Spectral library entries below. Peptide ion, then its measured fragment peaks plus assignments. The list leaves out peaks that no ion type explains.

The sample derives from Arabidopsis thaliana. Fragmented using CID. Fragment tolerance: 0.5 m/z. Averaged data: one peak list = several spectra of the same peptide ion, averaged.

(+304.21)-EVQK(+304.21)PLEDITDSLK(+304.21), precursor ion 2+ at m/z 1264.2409
m=434.46 i=0.126 [b1]
m=451.49 i=0.194 [y1]
m=651.57 i=0.523 [y3]
m=652.42 i=0.140 [y3 M+1]
m=661.60 i=0.124 [b3]
m=766.55 i=0.075 [y4]
m=867.60 i=0.100 [y5]
m=980.60 i=0.351 [y6]
m=981.69 i=0.187 [y6 M+1]
m=1047.89 i=0.160 [y13 2+]
m=1093.62 i=1.000 [b4]
m=1094.67 i=0.316 [b4 M+1]
m=1416.81 i=0.088 [y10-H2O]
m=1432.79 i=0.155 [b7]
m=1434.85 i=0.611 [y10]
m=1435.97 i=0.296 [y10 M+1]
m=1548.06 i=0.358 [b8]
m=1867.20 i=0.094 [y11]
m=1877.19 i=0.819 [b11]
m=1878.11 i=0.762 [b11 M+1]
Probability correct: 0.99

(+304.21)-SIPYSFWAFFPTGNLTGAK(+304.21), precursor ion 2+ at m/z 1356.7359
m=451.33 i=0.125 [y1]
m=487.30 i=0.151 [b2-H2O]
m=505.27 i=0.191 [b2]
m=852.43 i=0.086 [b5]
m=964.53 i=0.103 [y7]
m=981.60 i=0.087 [b6-H2O]
m=1162.69 i=1.000 [y9]
m=1163.81 i=0.590 [y9 M+1]
m=1185.60 i=0.295 [b7]
m=1186.77 i=0.128 [b7 M+1]
m=1256.79 i=0.508 [b8]
m=1257.76 i=0.134 [b8 M+1]
m=1309.78 i=0.807 [y10]
m=1310.87 i=0.225 [y10 M+1]
m=1403.64 i=0.598 [b9]
m=1404.70 i=0.401 [b9 M+1]
m=1456.94 i=0.232 [y11]
m=1457.91 i=0.195 [y11 M+1]
m=1527.88 i=0.219 [y12]
m=1528.89 i=0.177 [y12 M+1]
m=1550.80 i=0.683 [b10]
m=1551.81 i=0.649 [b10 M+1]
m=1713.99 i=0.171 [y13]
m=1715.08 i=0.097 [y13 M+1]
Probability correct: 0.99

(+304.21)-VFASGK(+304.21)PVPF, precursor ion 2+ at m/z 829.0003
m=263.18 i=0.030 [y2]
m=376.39 i=0.022 [a1]
m=404.17 i=0.156 [b1]
m=523.40 i=0.021 [a2]
m=551.44 i=0.046 [b2]
m=599.78 i=0.185 [b6 2+]
m=604.30 i=0.026 [b3-H2O]
m=622.35 i=0.055 [b3]
m=698.04 i=1.000 [b8 2+]
m=709.48 i=0.024 [b4]
m=766.38 i=0.019 [b5]
m=948.51 i=0.037 [y6]
m=1035.56 i=0.059 [y7]
m=1036.60 i=0.032 [y7 M+1]
m=1106.64 i=0.057 [y8]
m=1107.60 i=0.019 [y8 M+1]
m=1198.69 i=0.083 [b6]
m=1199.75 i=0.049 [b6 M+1]
m=1253.75 i=0.125 [y9]
m=1254.65 i=0.099 [y9 M+1]
m=1394.90 i=0.018 [b8]
Probability correct: 0.99